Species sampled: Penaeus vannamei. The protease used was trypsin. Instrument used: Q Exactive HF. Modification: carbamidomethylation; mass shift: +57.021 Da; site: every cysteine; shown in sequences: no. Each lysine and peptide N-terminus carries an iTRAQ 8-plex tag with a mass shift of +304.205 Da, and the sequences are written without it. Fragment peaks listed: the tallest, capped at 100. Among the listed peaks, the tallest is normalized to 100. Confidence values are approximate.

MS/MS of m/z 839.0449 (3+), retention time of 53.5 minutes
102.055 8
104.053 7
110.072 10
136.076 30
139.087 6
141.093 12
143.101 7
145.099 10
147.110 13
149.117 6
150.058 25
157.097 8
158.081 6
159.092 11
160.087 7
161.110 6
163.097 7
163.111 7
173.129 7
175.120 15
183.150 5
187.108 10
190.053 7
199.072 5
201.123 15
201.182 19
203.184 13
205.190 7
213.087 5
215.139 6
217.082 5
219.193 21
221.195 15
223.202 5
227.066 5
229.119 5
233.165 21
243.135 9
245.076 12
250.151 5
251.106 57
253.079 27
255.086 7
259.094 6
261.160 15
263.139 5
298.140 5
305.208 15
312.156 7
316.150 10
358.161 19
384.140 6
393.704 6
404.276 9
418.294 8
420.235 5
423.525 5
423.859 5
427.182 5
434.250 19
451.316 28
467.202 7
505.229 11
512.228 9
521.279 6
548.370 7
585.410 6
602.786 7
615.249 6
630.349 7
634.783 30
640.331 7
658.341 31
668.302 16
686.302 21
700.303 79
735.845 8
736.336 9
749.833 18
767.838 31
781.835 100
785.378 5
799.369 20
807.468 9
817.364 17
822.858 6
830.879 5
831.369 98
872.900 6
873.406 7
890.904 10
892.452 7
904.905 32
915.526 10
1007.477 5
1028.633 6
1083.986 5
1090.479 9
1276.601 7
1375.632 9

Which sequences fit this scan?
  ESHPHDM(ox)NMYVFIEDVTM (95%)

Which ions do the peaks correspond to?
immonium E at 102.055, immonium M at 104.053, immonium H at 110.072, immonium Y at 136.076, y1+ at 150.058, int VT-CO at 173.129, int VT at 201.123, int IE-CO at 215.139, int ED-CO at 217.082, int ED-H2O at 227.066, int FI-CO at 233.165, int IE at 243.135, int ED at 245.076, y2+ at 251.106, int FI at 261.160, int YV at 263.139, int DVT-H2O at 298.140, int DVT at 316.150, int IED at 358.161, b1+ at 434.250, int FIED at 505.229, b2+ at 521.279, a3+ at 630.349, b8++ at 634.783, b3-H2O+ at 640.331, b3+ at 658.341, b9++ at 700.303, b10++ at 781.835, b11-NH3++ at 822.858, b11++ at 831.369, b5+ at 892.452, b12++ at 904.905, b6+ at 1007.477

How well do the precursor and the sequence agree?
Calculation gives m/z 839.0464, hence an error of -1.7 ppm.

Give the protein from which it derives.
CTLU (A0A6B9D0F3), residues 121 to 138 (other genes whose proteins hold it: 1).

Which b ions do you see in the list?
b1, b2, b3, b5, b6, b8, b9, b10, b11 and b12.

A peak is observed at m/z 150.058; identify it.
The ion observed at m/z 150.058 is y1+. It represents the last residue (M), charge 1+.